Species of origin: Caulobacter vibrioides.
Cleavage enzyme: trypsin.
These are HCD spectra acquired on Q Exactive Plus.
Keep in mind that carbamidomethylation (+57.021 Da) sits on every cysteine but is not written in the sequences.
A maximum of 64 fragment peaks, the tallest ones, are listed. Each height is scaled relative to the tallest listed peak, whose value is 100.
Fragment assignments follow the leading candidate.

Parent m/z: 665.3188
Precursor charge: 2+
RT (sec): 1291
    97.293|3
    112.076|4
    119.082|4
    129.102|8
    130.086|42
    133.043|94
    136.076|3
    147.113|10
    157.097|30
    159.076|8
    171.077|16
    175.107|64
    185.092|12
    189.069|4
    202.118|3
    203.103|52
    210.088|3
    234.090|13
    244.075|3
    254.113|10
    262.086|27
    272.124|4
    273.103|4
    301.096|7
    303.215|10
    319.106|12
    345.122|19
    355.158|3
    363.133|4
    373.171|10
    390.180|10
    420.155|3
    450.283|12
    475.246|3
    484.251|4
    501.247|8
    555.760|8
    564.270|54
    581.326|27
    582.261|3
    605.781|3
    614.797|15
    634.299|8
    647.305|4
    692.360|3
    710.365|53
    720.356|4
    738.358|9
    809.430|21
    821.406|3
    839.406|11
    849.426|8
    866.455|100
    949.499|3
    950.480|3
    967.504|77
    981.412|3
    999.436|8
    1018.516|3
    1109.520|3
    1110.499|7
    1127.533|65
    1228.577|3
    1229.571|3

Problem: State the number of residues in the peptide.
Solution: Residues: 11.

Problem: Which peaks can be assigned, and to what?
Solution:
ion	m/z
y1 +K	147.11
y2 +R	303.22
y3 +F	450.28
y4 +M	581.33
y5 +E	710.37
y6 +V	809.43
y7 +G	866.46
y8 +T	967.50
y8^2	484.25
y9 +C	1127.53
y9^2	564.27
y10 +T	1228.58
y10^2	614.80
b2 +TT	203.10
b3 +C	363.13
y1-H2O	129.10
y1-NH3	130.09
y5-H2O	692.36
y7-NH3	849.43
y8-H2O	949.50
y8-NH3	950.48
y8-H2O^2	475.25
y9-H2O	1109.52
y9-NH3	1110.50
y9-NH3^2	555.76
b2-H2O	185.09
b3-H2O	345.12
a2	175.11
internal GV	157.10
internal TG	159.08
internal TC-CO	234.09
internal TC-H2O	244.08
internal TC	262.09
internal CTG-H2O	301.10
internal CTG	319.11
internal TCTG	420.16
immonium C(cam)	133.04
y10 iso1	1229.57

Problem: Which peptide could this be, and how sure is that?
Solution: TTCTGVEMFRK
Confidence in the match: near certain